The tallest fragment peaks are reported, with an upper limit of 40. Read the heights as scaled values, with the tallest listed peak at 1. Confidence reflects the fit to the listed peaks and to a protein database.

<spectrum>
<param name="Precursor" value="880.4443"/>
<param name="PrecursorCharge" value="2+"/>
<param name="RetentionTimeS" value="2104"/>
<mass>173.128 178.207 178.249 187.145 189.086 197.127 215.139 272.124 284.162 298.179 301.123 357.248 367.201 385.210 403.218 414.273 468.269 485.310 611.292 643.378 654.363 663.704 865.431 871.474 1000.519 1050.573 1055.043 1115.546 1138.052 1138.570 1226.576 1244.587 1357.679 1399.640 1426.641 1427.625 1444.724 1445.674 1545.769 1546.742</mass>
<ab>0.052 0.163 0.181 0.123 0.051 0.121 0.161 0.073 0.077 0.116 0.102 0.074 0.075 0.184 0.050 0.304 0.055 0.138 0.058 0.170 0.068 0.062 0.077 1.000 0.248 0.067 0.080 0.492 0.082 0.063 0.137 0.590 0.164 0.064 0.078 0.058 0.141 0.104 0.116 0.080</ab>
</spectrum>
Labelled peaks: y3 (357.248); y4 (414.273); y5 (485.310); y7 (643.378); y9 (871.474); y10 (1000.519); y11 (1115.546); y12 (1244.587); y13 (1357.679); y14 (1444.724); y15 (1545.769); b2 (215.139); b4 (403.218); y12-H2O (1226.576); b2-H2O (197.127); b3-H2O (298.179); b4-H2O (385.210); a2 (187.145)
First choice: ITTSLEDEPMGTAGPLK
Reliability: 0.99
Alternatives: none in contention
PTMs: none | Error: +1.7 ppm | Observed mass: 1758.874 Da | Residues the ladder does not order: I1-T2, P9-M10, G11-T12, P15-K17

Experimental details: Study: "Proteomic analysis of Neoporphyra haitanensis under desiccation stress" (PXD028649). The material is from Pyropia haitanensis. Sample conditions: material: thalli; treatment: desiccation to 5% relative water content. Protease for the digest: trypsin. Run on Orbitrap Fusion Lumos, fragmented with HCD.